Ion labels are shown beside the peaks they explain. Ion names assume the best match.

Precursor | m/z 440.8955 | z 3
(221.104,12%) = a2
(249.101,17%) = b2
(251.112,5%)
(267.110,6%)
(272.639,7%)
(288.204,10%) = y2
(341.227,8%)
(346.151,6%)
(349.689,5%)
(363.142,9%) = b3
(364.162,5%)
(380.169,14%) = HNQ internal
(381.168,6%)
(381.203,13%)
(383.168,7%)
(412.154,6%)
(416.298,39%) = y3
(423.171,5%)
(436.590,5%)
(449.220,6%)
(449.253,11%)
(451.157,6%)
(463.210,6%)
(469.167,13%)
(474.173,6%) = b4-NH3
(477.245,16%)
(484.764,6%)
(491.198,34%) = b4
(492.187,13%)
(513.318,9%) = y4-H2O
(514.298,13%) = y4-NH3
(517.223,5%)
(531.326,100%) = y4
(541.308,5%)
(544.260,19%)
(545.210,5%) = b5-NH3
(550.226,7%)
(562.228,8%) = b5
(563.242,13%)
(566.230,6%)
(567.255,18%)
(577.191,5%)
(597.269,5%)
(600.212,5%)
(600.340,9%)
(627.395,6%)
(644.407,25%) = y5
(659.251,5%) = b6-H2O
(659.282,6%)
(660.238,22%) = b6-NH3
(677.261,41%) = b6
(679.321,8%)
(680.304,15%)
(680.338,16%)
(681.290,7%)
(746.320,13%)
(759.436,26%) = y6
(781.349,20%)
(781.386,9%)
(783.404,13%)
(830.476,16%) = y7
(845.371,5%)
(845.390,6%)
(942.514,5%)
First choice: (-18.01)-EHNQADIDKLR
Est. probability: 0.45
Next best: something unlisted - 0.55
Measured neutral mass: 1319.665 Da

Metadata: Species: Adineta vaga. Sample details: material: whole animal soluble protein extract. For digestion, trypsin was used. Instrument: timsTOF Pro.